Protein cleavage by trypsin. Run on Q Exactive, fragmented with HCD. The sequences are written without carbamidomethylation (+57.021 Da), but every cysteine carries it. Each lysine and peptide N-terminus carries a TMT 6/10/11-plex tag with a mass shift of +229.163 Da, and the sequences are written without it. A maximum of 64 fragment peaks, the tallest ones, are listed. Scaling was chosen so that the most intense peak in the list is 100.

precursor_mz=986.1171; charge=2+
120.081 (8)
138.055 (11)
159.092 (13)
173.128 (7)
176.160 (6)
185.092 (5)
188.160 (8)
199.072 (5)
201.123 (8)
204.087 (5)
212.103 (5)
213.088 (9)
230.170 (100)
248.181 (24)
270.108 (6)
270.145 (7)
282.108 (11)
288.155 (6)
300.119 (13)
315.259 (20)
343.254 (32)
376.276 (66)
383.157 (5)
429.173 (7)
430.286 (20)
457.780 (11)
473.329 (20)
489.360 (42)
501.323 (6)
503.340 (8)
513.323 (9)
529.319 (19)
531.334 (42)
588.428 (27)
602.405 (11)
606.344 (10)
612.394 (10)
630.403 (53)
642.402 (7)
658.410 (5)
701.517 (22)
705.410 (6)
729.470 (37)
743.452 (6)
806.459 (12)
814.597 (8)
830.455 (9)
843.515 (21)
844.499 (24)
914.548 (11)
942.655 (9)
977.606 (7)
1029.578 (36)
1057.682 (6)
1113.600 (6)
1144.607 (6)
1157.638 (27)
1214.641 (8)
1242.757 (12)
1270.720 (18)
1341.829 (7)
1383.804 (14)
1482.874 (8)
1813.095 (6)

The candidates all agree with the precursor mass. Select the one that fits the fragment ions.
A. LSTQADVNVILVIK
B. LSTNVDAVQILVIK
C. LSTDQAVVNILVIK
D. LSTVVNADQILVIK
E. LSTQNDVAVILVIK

D = LSTVVNADQILVIK. Matched b and y fragment ions: 12 for A, 14 for B, 12 for C, 21 for D and 12 for E.

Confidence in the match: 0.99
Labelled peaks: {"tag ion": 230.170, "y_1": 376.276, "b_4": 630.403, "b_3": 531.334, "y_2": 489.360, "b_5": 729.470, "b_8": 1029.578, "b_1": 343.254, "b_9": 1157.638, "y_3": 588.428, "y_4": 701.517, "b_6": 843.515, "a_1": 315.259, "b_2": 430.286, "b_10": 1270.720, "b_11": 1383.804, "y_9": 1242.757, "b_7": 914.548, "a_4": 602.405, "b_4-H2O": 612.394, "y_6": 942.655, "b_3-H2O": 513.323, "a_3": 503.340, "b_12": 1482.874, "y_5": 814.597, "TV internal": 201.123, "y_10": 1341.829, "NADQ internal": 429.173, "precursor-NH3^2+": 977.606, "STV-H2O internal": 270.145, "TV-CO internal": 173.128, "y_7": 1057.682, "STV internal": 288.155}